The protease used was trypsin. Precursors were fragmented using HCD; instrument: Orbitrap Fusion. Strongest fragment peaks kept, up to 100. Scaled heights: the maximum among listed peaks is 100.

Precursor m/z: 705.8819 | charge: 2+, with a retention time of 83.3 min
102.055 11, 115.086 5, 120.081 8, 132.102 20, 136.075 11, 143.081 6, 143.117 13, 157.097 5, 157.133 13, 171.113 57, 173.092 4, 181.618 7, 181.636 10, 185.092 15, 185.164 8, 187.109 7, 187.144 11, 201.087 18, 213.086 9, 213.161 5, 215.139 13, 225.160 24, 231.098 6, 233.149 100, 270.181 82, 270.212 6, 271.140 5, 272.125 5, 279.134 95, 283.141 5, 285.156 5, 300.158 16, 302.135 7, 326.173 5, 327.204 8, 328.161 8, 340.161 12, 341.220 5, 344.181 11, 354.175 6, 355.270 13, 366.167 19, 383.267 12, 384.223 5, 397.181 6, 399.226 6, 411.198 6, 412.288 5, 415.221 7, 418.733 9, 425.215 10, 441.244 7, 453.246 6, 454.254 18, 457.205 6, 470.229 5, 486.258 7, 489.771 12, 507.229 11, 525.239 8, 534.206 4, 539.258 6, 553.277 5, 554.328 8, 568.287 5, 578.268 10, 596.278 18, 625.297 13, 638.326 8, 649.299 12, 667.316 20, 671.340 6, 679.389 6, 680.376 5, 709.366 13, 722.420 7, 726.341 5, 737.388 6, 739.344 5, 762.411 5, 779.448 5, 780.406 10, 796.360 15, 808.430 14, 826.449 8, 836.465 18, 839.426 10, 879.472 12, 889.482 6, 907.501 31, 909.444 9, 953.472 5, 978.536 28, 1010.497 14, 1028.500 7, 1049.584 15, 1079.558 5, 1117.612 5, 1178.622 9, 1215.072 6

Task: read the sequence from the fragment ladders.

Precursor m/z 705.8819, charge 2+, neutral mass 1409.749 Da.

y ladder (C-terminus first), start = water + proton (19.018):
y1 132.102: +113.084 = L/I
y2 233.149: +101.047 = T
y ion 1028.500: +795.351 = unidentified residues
The whole peptide (MH+) lies 382.26 above the last y ion, matching unidentified residues

b-ion ladder, read starting at the N-terminus, from a single proton (1.007):
b2 171.113: +170.106 = tentatively A + V, or G + L/I, order unknown
b3 270.181: +99.068 = V
b4 383.267: +113.086 = L/I
b ion 554.328: +171.061 = tentatively G + N, order unknown
b ion 722.420: +168.092 = tentatively A + P, order unknown
b ion 779.448: +57.028 = G
b ion 836.465: +57.017 = G
b ion 907.501: +71.036 = A
b ion 978.536: +71.035 = A
b ion 1049.584: +71.048 = A
b ion 1178.622: +129.038 = E
Last b ion to whole peptide (MH+, less water): 214.12 = tentatively L/I + T, order unknown

Reading, N- to C-terminus: [170.106]VL[171.061][168.092]GGAAAETL (unresolved stretches are given as masses). Mass does not tell L from I, so L stands for either.

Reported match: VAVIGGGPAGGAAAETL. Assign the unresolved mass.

VA accounts for the 170.106 gap (calc. 170.106).
GGG accounts for the 171.061 gap (calc. 171.064).
PA accounts for the 168.092 gap (calc. 168.090).
Peptide mass: 1409.751 Da (calculated).

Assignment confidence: 0.99
Assignments: Imm-E at 102.055, y1 at 132.102, a2 at 143.117, b2 at 171.113, y2-H2O at 215.139, y2 at 233.149, b3 at 270.181, internal GAAA at 271.140, internal AAE at 272.125, internal GGPA at 283.141, internal IGGG at 285.156, internal AET at 302.135, internal VIGG at 327.204, internal AVIG at 341.220, y3-H2O at 344.181, internal PAGGA at 354.175, a4 at 355.270, b4 at 383.267, y4-H2O at 415.221, internal PAGGAA at 425.215, y5-H2O at 486.258, b7 at 554.328, y8-H2O at 671.340, b9 at 722.420, b10 at 779.448, b11 at 836.465, y10-H2O at 839.426, b12-H2O at 889.482, b12 at 907.501, y12-H2O at 953.472, b13 at 978.536, y13-H2O at 1010.497, y13 at 1028.500, b14 at 1049.584, b15 at 1178.622